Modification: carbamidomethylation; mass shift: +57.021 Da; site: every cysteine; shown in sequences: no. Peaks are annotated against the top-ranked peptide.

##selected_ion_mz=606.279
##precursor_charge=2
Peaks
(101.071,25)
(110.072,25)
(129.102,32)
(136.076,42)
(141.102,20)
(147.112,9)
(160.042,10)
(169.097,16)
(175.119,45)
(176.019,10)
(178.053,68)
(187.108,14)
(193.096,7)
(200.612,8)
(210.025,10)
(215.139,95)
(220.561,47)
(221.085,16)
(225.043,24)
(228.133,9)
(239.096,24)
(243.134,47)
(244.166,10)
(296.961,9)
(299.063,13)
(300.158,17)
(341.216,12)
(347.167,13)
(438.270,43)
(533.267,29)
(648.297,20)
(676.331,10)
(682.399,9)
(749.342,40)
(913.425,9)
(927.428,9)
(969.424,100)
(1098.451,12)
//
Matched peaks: 175.119 [y1] | 347.167 [y3] | 533.267 [y5] | 648.297 [y6] | 749.342 [y7] | 969.424 [y9] | 243.134 [b2] | 300.158 [b3] | 215.139 [a2] | 169.097 [int SV-H2O] | 187.108 [int SV] | 136.076 [imm Y]
Matches:
1) IEGYTDSVGDR (99%)
Theoretical neutral mass: 1210.5466 Da; Matched intensity: 50%; Bond coverage: 7 of 10

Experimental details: Proteins were proteolysed with trypsin. The experiment used Orbitrap Fusion as its mass spectrometer. Fragment peaks have been charge-reduced to 1+ wherever their charge could be determined.